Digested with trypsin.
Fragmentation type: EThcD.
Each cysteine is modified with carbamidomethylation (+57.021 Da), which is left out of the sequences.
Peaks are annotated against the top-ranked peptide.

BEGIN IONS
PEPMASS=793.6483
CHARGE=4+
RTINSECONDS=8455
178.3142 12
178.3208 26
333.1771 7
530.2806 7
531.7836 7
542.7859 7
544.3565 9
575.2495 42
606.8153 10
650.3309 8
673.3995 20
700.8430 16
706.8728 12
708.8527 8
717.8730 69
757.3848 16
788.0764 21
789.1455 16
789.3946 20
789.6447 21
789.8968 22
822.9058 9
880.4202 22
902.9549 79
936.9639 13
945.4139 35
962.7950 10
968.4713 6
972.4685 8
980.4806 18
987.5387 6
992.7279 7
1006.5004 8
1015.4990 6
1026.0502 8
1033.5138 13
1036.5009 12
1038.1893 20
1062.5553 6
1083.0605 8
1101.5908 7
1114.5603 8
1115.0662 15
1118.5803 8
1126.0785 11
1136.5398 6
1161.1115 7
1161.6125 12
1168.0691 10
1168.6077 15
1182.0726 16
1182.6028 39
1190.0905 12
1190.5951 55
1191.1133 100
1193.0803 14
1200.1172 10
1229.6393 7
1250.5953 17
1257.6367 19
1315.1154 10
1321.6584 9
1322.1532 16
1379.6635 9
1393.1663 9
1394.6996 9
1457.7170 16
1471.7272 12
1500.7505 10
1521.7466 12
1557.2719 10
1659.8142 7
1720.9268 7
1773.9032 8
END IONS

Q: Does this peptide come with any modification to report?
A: The answer is no.

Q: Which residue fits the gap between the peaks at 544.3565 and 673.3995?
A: Delta = 129.0430; match: glutamate (E) (residue mass 129.0426).

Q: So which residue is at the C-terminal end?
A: It is lysine (K).

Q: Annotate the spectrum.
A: 530.2806 (z5); 542.7859 (b10²⁺); 544.3565 (c5); 606.8153 (b11²⁺); 650.3309 (b12²⁺); 673.3995 (c6); 700.8430 (z13²⁺); 706.8728 (b13²⁺); 708.8527 (y13²⁺); 757.3848 (z14²⁺); 789.1455 (parent-H2O⁴⁺); 789.3946 (parent-NH3⁴⁺); 789.6447 (parent-NH3⁴⁺+i); 789.8968 (parent-NH3⁴⁺+2i); 822.9058 (y15²⁺); 880.4202 (y16²⁺); 936.9639 (y17²⁺); 962.7950 (z26³⁺); 972.4685 (z18²⁺); 980.4806 (y18²⁺); 1033.5138 (z28³⁺); 1036.5009 (z19²⁺); 1101.5908 (c10); 1115.0662 (c20²⁺); 1136.5398 (z21²⁺); 1182.6028 (b22-H2O²⁺); 1193.0803 (z22²⁺); 1200.1172 (c22²⁺); 1229.6393 (c11); 1250.5953 (z23²⁺); 1257.6367 (c23²⁺); 1315.1154 (z24²⁺); 1322.1532 (c24²⁺); 1379.6635 (c25²⁺); 1393.1663 (z25²⁺); 1457.7170 (c26²⁺); 1521.7466 (c28²⁺); 1659.8142 (c15)

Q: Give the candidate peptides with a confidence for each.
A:
1) GVITREDLAEQSIDDLLDIDGIDEDRAGK (confidence 0.99)

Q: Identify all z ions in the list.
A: z5, z13, z14, z18, z19, z21, z22, z23, z24, z25, z26 and z28.